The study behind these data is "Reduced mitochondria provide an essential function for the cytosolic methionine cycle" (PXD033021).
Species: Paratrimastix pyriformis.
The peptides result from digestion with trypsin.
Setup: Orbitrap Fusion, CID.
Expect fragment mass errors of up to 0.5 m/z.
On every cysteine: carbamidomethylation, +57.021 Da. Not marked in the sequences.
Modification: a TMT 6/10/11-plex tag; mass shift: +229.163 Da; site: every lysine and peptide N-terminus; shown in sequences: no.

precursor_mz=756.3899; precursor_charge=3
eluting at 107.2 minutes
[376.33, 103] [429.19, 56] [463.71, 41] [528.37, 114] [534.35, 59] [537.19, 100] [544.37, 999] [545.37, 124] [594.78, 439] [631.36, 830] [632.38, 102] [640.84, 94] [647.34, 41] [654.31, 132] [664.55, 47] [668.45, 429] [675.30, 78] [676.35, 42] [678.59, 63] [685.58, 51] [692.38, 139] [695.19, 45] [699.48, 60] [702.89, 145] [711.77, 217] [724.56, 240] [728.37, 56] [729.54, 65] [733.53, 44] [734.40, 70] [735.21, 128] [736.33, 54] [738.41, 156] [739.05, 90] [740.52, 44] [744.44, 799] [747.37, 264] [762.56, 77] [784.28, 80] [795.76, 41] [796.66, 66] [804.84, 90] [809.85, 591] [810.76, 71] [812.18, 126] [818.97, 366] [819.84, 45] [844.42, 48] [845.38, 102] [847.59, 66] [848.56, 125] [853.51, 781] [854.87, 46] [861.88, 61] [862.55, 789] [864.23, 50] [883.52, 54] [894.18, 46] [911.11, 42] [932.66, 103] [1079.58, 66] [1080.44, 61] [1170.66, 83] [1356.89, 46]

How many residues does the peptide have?
17 residues.

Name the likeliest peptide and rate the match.
DGCIHGGFDFSTLSPAK (near certain, 99%)

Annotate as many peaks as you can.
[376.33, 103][y1] [429.19, 56][y2-H2O] [463.71, 41][b7 2+] [528.37, 114][b8-H2O 2+] [534.35, 59][a3] [537.19, 100][b8 2+] [544.37, 999][y3] [545.37, 124][y3 13C] [594.78, 439][b9 2+] [631.36, 830][y4] [632.38, 102][y4 13C] [640.84, 94][n/a] [647.34, 41][a4] [654.31, 132][n/a] [664.55, 47][n/a] [668.45, 429][b10 2+] [675.30, 78][b4] [676.35, 42][b4 13C] [678.59, 63][n/a] [685.58, 51][n/a] [692.38, 139][n/a] [695.19, 45][n/a] [699.48, 60][n/a] [702.89, 145][b11-H2O 2+] [711.77, 217][b11 2+] [724.56, 240][n/a] [728.37, 56][y12 2+] [729.54, 65][n/a] [733.53, 44][n/a] [734.40, 70][n/a] [735.21, 128][n/a] [736.33, 54][n/a] [738.41, 156][n/a] [739.05, 90][n/a] [740.52, 44][n/a] [744.44, 799][y5] [747.37, 264][n/a] [762.56, 77][b12 2+] [784.28, 80][a5] [795.76, 41][n/a] [796.66, 66][n/a] [804.84, 90][n/a] [809.85, 591][b13-H2O 2+] [810.76, 71][n/a] [812.18, 126][b5] [818.97, 366][b13 2+] [819.84, 45][n/a] [844.42, 48][n/a] [845.38, 102][y6] [847.59, 66][n/a] [848.56, 125][n/a] [853.51, 781][y14 2+] [854.87, 46][n/a] [861.88, 61][n/a] [862.55, 789][b14 2+] [864.23, 50][n/a] [883.52, 54][n/a] [894.18, 46][n/a] [911.11, 42][b15 2+] [932.66, 103][y7] [1079.58, 66][y8] [1080.44, 61][n/a] [1170.66, 83][n/a] [1356.89, 46][n/a]

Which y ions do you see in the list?
y1, y3, y4, y5, y6, y7, y8, y12 and y14.

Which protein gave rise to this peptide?
Autophagy-related protein 27 (PAPYR_838, A0ABQ8V154), residues 18 to 34.

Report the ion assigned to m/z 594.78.
m/z 594.78 represents b9 2+, namely the first 9 residues (DGCIHGGFD), charge 2+.